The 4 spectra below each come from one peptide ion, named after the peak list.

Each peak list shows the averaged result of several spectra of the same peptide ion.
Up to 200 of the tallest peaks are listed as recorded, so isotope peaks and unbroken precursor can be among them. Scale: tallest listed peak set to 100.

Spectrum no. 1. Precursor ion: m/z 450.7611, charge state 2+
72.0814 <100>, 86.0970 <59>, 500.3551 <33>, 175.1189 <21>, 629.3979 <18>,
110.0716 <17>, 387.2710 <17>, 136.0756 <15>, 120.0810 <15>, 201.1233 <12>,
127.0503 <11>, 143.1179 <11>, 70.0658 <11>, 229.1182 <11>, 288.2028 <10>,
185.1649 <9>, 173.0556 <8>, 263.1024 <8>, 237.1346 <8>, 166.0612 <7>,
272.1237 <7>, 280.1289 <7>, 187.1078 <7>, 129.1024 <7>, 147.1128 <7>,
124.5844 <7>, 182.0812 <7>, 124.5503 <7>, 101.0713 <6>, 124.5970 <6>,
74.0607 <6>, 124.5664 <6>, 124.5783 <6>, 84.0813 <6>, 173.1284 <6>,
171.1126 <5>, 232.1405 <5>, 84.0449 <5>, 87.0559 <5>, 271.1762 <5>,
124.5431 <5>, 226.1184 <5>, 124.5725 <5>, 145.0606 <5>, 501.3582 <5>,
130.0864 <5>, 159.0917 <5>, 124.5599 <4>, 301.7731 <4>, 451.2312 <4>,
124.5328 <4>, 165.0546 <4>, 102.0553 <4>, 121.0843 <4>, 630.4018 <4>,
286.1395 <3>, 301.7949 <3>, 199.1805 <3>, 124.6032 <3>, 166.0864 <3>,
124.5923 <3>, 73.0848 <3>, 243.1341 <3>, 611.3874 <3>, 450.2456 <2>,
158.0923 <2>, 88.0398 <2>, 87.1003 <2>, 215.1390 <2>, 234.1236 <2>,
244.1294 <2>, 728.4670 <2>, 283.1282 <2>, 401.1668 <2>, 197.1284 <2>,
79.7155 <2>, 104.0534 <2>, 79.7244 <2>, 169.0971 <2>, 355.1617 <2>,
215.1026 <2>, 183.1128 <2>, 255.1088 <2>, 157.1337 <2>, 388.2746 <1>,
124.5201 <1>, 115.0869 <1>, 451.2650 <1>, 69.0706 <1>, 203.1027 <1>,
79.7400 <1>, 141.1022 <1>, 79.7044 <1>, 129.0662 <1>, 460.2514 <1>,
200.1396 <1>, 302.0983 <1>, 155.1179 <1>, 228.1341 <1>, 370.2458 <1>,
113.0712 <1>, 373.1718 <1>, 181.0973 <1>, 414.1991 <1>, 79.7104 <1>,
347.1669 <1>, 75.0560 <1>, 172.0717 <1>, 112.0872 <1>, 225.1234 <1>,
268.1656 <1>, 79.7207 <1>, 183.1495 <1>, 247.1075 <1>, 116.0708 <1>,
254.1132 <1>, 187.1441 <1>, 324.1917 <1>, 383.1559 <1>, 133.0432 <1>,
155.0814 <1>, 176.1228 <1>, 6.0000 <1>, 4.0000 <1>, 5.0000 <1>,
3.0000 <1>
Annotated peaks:
y_1 +R: 175.1189
y_2 +L: 288.2028
y_3 +V: 387.2710
y_4 +L: 500.3551
y_5 +E: 629.3979
y_6 +V: 728.4670
b_2 +GD: 173.0556
b_3 +V: 272.1237
b_4 +E: 401.1668
y_1-NH3: 158.0923
y_2-NH3: 271.1762
y_3-NH3: 370.2458
y_5-H2O: 611.3874
b_3-H2O: 254.1132
b_4-H2O: 383.1559
a_2: 145.0606
a_3: 244.1294
a_4: 373.1718
internal DV-CO: 187.1078
internal VE-CO: 201.1233
internal DV: 215.1026
internal EL-CO: 215.1390
internal EL-H2O: 225.1234
internal VE: 229.1182
internal EL: 243.1341
imm V: 72.0814
imm E-H2O: 84.0449
imm L/I: 86.0970
imm D: 88.0398
imm E: 102.0553
imm R-NH3: 112.0872
imm V isotope: 73.0848
imm L/I isotope: 87.1003
y_1 isotope: 176.1228
y_3 isotope: 388.2746
y_4 isotope: 501.3582
y_5 isotope: 630.4018
Call: GDVELVLR
Posterior probability: 0.99

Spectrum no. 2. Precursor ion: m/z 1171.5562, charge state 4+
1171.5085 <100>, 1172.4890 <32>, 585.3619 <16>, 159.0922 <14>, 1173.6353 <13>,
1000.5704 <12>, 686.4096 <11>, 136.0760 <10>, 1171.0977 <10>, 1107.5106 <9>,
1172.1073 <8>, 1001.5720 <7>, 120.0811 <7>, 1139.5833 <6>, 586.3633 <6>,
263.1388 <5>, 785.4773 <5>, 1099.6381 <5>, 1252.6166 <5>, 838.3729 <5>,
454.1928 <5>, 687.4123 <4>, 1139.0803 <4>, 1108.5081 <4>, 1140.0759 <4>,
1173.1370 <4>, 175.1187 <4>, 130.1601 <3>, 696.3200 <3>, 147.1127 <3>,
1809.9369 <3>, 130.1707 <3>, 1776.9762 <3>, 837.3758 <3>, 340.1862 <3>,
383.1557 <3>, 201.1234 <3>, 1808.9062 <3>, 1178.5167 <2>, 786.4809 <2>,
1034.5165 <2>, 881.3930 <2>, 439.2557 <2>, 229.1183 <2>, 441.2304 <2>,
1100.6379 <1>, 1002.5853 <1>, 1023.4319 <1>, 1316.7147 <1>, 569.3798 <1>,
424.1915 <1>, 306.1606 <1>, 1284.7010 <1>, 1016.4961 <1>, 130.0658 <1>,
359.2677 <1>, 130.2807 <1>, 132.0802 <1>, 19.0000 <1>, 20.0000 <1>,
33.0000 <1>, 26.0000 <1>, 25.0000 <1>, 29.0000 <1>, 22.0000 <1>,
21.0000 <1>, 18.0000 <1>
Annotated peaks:
y_1 +K: 147.1127
y_3 +LV: 359.2677
y_5 +PE: 585.3619
y_6 +T: 686.4096
y_7 +V: 785.4773
y_9 +SQ: 1000.5704
y_10 +V: 1099.6381
y_16: 1809.9369
y_23++: 1252.6166
b_2 +EV: 229.1183
b_9: 1034.5165
a_2: 201.1234
internal PEL: 340.1862
internal PYY: 424.1915
internal PELV: 439.2557
internal TPEL: 441.2304
imm F: 120.0811
imm Y: 136.0760
imm W: 159.0922
y_5 isotope: 586.3633
y_6 isotope: 687.4123
y_7 isotope: 786.4809
y_9 isotope: 1001.5720
y_9 2nd isotope: 1002.5853
y_10 isotope: 1100.6379
Call: EVVNTTYNLWDYGYGAFWPEPGWGAPYYTN(deam)AVSQVTPELVK
Posterior probability: 0.85

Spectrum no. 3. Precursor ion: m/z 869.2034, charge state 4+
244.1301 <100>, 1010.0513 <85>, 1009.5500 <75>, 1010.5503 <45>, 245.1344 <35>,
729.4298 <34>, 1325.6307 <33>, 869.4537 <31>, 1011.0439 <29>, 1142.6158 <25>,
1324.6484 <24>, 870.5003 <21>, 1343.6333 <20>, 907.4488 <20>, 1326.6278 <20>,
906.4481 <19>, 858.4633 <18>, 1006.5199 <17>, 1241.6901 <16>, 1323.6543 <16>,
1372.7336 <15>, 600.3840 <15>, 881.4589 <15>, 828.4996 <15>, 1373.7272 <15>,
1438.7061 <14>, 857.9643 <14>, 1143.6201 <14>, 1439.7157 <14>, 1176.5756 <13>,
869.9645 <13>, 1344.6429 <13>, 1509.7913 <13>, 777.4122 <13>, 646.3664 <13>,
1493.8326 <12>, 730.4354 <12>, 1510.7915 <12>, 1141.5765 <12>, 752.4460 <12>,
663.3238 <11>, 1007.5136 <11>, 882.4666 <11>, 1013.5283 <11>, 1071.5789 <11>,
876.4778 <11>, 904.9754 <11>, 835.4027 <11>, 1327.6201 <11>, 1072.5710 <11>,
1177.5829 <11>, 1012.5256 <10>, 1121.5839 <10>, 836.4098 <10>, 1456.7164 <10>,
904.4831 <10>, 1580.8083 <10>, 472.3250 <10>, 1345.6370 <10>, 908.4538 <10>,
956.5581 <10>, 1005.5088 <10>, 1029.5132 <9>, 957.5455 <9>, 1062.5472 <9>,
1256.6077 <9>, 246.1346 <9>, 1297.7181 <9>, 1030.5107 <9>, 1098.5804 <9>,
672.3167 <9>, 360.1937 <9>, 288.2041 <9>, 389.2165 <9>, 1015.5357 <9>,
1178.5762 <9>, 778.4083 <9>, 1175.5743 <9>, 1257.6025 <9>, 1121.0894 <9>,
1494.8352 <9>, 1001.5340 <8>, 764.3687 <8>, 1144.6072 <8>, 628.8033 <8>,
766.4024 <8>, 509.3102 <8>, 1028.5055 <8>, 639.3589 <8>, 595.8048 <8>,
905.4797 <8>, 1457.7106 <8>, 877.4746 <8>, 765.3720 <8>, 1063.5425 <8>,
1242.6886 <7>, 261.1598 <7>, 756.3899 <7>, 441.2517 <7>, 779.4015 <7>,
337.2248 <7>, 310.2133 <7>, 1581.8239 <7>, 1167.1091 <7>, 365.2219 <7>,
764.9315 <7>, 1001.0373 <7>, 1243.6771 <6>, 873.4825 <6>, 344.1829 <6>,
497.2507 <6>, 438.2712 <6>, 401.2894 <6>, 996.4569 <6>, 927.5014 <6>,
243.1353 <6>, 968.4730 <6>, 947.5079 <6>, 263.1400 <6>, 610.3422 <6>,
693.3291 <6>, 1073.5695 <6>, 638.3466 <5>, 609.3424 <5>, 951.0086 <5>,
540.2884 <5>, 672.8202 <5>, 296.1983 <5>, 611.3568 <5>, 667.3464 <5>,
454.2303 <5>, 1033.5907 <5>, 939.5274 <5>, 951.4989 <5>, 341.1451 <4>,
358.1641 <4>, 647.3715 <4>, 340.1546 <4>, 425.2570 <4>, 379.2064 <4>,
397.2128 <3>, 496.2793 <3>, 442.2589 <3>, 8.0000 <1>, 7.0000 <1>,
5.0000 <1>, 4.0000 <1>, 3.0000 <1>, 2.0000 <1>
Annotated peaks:
y_2 +LR: 288.2041
y_3 +I: 401.2894
y_4 +A: 472.3250
y_5 +Q: 600.3840
y_6 +E: 729.4298
y_6++: 365.2219
y_7 +V: 828.4996
y_8 +Q: 956.5581
y_9 +D: 1071.5789
y_10 +A: 1142.6158
y_11 +V: 1241.6901
y_12 +M: 1372.7336
y_13 +H: 1509.7913
y_14 +A: 1580.8083
y_16++ +VQ: 904.4831
y_18++ +PL: 1009.5500
y_21++ +DSL: 1167.1091
b_2 +FI: 261.1598
b_3 +Q: 389.2165
b_5 +IH: 639.3589
b_6 +L: 752.4460
b_7++ +E: 441.2517
b_8 +M: 1012.5256
b_9 +E: 1141.5765
b_10 +D: 1256.6077
b_10++: 628.8033
b_11 +S: 1343.6333
b_11++: 672.3167
b_12 +L: 1456.7164
b_16++: 947.5079
b_23++: 1323.6543
y_8-NH3: 939.5274
y_18-NH3++: 1001.0373
b_11-H2O: 1325.6307
b_11-H2O++: 663.3238
b_12-H2O: 1438.7061
internal LE: 243.1353
internal PLV: 310.2133
internal QIH: 379.2064
internal PLVQ: 438.2712
internal PLVQA: 509.3102
internal PLVQAH: 646.3664
internal PLVQAH isotope: 647.3715
b_11++ isotope: 672.8202
y_6 isotope: 730.4354
y_16++ isotope: 904.9754
y_16++ 2nd isotope: 905.4797
y_8 isotope: 957.5455
y_18-NH3++ isotope: 1001.5340
y_18++ isotope: 1010.0513
y_18++ 2nd isotope: 1010.5503
y_18++ 3rd isotope: 1011.0439
b_8 isotope: 1013.5283
y_9 isotope: 1072.5710
y_9 2nd isotope: 1073.5695
y_10 isotope: 1143.6201
y_10 2nd isotope: 1144.6072
y_11 isotope: 1242.6886
y_11 2nd isotope: 1243.6771
b_10 isotope: 1257.6025
b_11-H2O isotope: 1326.6278
b_11-H2O 2nd isotope: 1327.6201
b_11 isotope: 1344.6429
b_11 2nd isotope: 1345.6370
y_12 isotope: 1373.7272
b_12-H2O isotope: 1439.7157
b_12 isotope: 1457.7106
y_13 isotope: 1510.7915
y_14 isotope: 1581.8239
Call: FIQIHLEMEDSLPLVQAHMVADQVEQAILR
Posterior probability: 0.99

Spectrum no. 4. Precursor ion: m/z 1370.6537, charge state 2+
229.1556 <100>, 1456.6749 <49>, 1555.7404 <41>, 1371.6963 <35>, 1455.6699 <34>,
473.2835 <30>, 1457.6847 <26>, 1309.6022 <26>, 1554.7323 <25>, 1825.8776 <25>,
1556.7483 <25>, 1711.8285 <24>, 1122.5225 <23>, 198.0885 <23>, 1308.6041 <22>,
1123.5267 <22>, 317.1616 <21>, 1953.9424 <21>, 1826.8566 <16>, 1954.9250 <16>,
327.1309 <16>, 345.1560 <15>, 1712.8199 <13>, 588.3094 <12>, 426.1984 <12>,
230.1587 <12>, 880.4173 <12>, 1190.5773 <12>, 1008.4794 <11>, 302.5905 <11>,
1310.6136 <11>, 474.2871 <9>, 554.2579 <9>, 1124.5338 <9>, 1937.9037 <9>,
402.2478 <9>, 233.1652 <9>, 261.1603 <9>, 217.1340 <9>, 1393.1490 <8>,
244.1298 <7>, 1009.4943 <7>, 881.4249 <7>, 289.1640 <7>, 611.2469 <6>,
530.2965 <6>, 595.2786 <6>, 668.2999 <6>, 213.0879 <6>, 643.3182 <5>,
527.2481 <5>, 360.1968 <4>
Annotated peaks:
y_2 +NR: 289.1640
y_3 +L: 402.2478
y_4 +A: 473.2835
y_5 +D: 588.3094
y_7 +YE: 880.4173
y_8 +Q: 1008.4794
y_9 +N: 1122.5225
y_10 +W: 1308.6041
y_11 +F: 1455.6699
y_12 +V: 1554.7323
y_15 +N(deam)GV: 1825.8776
y_16 +Q: 1953.9424
b_2 +FI: 261.1603
a_2: 233.1652
internal PDN: 327.1309
internal PDNV: 426.1984
internal PDNVQ: 554.2579
y_4 isotope: 474.2871
y_7 isotope: 881.4249
y_8 isotope: 1009.4943
y_9 isotope: 1123.5267
y_9 2nd isotope: 1124.5338
y_10 isotope: 1309.6022
y_10 2nd isotope: 1310.6136
y_11 isotope: 1456.6749
y_11 2nd isotope: 1457.6847
y_12 isotope: 1555.7404
y_12 2nd isotope: 1556.7483
y_15 isotope: 1826.8566
y_16 isotope: 1954.9250
Call: FITPDNVQN(deam)GVVFWNQYEDALNR
Posterior probability: 0.95

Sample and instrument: The sample analysed here came from Escherichia coli. The experiment used HCD for fragmentation.